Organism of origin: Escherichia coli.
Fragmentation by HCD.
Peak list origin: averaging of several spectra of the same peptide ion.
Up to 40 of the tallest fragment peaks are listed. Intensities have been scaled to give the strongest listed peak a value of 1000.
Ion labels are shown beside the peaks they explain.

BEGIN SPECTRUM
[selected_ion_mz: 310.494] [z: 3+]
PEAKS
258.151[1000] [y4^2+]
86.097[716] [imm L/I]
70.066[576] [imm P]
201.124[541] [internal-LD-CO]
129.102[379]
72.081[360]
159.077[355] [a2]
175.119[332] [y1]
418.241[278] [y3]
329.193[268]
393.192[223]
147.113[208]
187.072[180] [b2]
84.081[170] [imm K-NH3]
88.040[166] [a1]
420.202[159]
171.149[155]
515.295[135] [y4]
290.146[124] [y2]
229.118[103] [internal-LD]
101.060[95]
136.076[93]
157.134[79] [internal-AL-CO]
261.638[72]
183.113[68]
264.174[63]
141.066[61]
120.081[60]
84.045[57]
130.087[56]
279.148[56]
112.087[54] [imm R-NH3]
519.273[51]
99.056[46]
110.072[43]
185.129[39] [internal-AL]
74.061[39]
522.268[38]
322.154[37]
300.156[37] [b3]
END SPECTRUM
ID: DALDPKDR
Conf.: 0.99
Modified residues: none
Monoisotopic mass: 928.4614 Da
Intensity explained: 65%
Bonds covered: 6 of 7
Protein: Oligopeptide transport system permease protein OppC (oppC, P0AFH6)